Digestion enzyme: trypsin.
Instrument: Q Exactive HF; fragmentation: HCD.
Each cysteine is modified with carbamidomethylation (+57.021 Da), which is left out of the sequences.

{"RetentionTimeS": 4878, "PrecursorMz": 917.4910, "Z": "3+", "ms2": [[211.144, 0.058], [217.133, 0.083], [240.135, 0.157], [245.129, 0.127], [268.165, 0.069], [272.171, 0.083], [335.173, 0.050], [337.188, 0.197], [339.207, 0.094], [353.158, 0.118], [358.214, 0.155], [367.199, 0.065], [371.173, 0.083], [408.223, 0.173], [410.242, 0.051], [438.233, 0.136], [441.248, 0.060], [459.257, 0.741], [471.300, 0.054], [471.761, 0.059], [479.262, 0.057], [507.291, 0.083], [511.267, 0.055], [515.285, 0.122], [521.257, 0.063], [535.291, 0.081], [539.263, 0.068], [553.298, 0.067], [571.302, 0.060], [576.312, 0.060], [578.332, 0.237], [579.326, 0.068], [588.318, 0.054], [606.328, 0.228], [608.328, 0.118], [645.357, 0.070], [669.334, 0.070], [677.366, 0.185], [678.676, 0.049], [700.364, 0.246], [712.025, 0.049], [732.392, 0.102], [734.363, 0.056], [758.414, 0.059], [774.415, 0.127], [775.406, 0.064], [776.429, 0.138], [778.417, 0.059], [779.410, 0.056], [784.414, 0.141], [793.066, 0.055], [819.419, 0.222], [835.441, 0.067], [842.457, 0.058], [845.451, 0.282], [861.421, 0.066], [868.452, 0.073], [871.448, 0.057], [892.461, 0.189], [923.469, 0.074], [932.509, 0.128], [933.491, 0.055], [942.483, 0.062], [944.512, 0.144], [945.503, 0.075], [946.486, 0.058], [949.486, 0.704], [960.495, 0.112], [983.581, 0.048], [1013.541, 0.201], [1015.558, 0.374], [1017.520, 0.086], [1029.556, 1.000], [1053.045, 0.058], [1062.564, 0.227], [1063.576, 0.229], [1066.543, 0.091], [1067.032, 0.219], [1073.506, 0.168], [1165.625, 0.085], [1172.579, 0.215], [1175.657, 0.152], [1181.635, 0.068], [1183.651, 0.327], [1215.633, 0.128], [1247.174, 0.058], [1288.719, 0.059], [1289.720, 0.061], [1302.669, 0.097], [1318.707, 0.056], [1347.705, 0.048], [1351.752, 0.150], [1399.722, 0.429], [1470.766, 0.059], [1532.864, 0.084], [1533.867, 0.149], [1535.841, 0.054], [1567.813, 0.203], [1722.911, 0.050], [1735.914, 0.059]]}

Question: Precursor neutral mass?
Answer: 2749.451 Da, i.e. (m/z − 1.00728) × 3.

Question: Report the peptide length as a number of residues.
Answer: The peptide has 29 residues.

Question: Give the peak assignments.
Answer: y10 (1029.56) | y4 (459.26) | y13 (1399.72) | b12 (1015.56) | b14 (1183.65) | y13++ (700.36) | b7 (578.33) | y8 (819.42) | y15 (1567.81) | int APAP (337.19) | int PAPAA (408.22) | int APA (240.14) | b16 (1351.75) | b11 (944.51) | y15++ (784.41) | b9 (776.43) | int PAAPT (438.23) | y11 (1215.63) | y9 (932.51) | y10++ (515.29) | y11++ (608.33) | y7 (732.39) | y12 (1302.67) | b4 (339.21) | b14-H2O (1165.63) | int PSW (371.17) | b6 (507.29) | int PAAPTP (535.29) | y17++ (868.45) | y6 (645.36) | b3 (268.17) | int PAPSW (539.26) | int APTP (367.20) | y15-H2O++ (775.41) | y4-H2O (441.25) | y14 (1470.77) | y17 (1735.91) | b9-H2O (758.41) | int PL (211.14) | b18 (1535.84)

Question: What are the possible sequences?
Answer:
1) VAPAPAAPTPAAPAPAPSWPLSSSVPSQK (very strong, 99%)

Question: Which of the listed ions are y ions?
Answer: y4, y6, y7, y8, y9, y10, y11, y12, y13, y14, y15 and y17.

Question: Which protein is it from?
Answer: Cellular tumor antigen p53 (TP53, P04637), residues 73 to 101.

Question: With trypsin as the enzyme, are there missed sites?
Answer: Count: 0.

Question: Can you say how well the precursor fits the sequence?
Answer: Calculated m/z 917.4886 implies an error of +2.6 ppm.